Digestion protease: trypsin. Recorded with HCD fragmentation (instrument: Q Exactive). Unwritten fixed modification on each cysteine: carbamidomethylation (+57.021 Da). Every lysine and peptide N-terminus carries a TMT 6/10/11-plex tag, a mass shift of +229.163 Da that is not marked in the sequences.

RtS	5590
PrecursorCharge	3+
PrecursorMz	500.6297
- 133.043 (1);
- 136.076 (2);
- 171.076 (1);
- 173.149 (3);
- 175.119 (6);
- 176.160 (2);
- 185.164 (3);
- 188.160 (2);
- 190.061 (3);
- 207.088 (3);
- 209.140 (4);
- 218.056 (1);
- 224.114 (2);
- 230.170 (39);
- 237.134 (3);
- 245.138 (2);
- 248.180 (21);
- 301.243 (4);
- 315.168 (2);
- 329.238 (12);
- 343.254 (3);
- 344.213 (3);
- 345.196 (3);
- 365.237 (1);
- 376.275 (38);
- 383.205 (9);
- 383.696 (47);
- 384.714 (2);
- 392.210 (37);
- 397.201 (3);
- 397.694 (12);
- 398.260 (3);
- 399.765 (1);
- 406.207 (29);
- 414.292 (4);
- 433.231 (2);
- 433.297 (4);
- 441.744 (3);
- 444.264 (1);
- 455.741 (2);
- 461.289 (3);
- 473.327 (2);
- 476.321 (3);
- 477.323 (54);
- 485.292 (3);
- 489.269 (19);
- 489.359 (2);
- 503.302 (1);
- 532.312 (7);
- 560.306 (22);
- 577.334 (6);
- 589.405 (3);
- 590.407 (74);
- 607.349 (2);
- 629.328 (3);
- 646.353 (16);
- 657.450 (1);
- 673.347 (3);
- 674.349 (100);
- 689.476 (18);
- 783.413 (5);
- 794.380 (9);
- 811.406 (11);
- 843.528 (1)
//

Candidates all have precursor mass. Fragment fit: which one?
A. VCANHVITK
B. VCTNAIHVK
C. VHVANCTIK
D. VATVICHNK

(A)
Matches (b and y ions) = 11 for A, 3 for B, 5 for C and 2 for D.

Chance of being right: 0.99
Explained peaks: 376.275 [y1], 477.323 [y2], 590.407 [y3], 689.476 [y4], 329.238 [b1], 489.269 [b2], 560.306 [b3], 674.349 [b4], 811.406 [b5], 406.207 [b5^2+], 455.741 [b6^2+], 794.380 [b5-NH3], 397.201 [b5-H2O^2+], 397.694 [b5-NH3^2+], 301.243 [a1], 532.312 [a3], 646.353 [a4], 783.413 [a5], 209.140 [int. HV-CO], 237.134 [int. HV], 133.043 [C(cam) immonium], 230.170 [intact tag]